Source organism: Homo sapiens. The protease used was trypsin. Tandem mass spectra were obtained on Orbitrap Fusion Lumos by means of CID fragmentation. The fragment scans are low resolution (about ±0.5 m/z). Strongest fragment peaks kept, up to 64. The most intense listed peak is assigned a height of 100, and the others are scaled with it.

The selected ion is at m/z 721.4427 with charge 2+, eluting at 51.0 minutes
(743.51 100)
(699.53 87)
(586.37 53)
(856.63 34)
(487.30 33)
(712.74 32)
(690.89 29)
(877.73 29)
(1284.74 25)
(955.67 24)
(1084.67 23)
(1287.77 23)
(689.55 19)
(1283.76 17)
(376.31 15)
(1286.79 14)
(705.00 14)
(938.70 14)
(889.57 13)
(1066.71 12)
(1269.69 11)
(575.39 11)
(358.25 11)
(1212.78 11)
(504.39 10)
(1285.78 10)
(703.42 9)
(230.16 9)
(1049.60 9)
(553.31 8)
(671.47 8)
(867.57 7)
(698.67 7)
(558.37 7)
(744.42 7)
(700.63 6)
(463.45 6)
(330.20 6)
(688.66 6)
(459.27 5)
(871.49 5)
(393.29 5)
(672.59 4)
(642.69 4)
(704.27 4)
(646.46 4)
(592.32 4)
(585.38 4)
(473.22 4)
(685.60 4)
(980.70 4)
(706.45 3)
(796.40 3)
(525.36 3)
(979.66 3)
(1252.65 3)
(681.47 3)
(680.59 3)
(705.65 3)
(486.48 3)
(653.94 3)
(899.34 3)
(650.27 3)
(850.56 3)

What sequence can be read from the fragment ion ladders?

Precursor neutral mass is 1440.871 Da (m/z 721.4427, charge state 2+).

Stepping through the y ions from the C-terminus, beginning from water plus a proton (19.018):
y1 376.31: +357.29 = K(+229.16)
y2 504.39: +128.08 = Q
y3 575.39: +71.00 = A
y4 646.46: +71.07 = A
y5 743.51: +97.05 = P
y6 856.63: +113.12 = L/I
y7 955.67: +99.04 = V
y8 1084.67: +129.00 = E
Remainder from the last y ion to MH+: 357.21 = Q with the terminal +229.16

The b-ion series, read from the N-terminus, with a start of 1.007 (one proton):
b1 358.25: +357.24 = Q with the terminal +229.16
b2 487.30: +129.05 = E
b3 586.37: +99.07 = V
b4 699.53: +113.16 = L/I
b5 796.40: +96.87 = P
b6 867.57: +71.17 = A
b7 938.70: +71.13 = A
Gap between the last b ion and the whole peptide (MH+, less water): 485.17 = possibly K(+229.16) + Q (order not shown)

[TMT6plex]-QEVLPAAQK[TMT6plex] matches; calculated mass 1440.871 Da. Note that the steps do not separate L from I.

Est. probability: 0.99
Ions assigned:
* 376.31 = y1
* 504.39 = y2
* 575.39 = y3
* 646.46 = y4
* 743.51 = y5
* 856.63 = y6
* 955.67 = y7
* 1084.67 = y8
* 358.25 = b1
* 487.30 = b2
* 586.37 = b3
* 699.53 = b4
* 796.40 = b5
* 867.57 = b6
* 938.70 = b7
* 681.47 = b4-H2O
* 850.56 = b6-NH3
* 1049.60 = b8-NH3
* 330.20 = a1
* 459.27 = a2
* 671.47 = a4
* 1066.71 = b8 or y8-H2O
* 712.74 = parent-H2O^2
* 700.63 = b4 13C
* 744.42 = y5 13C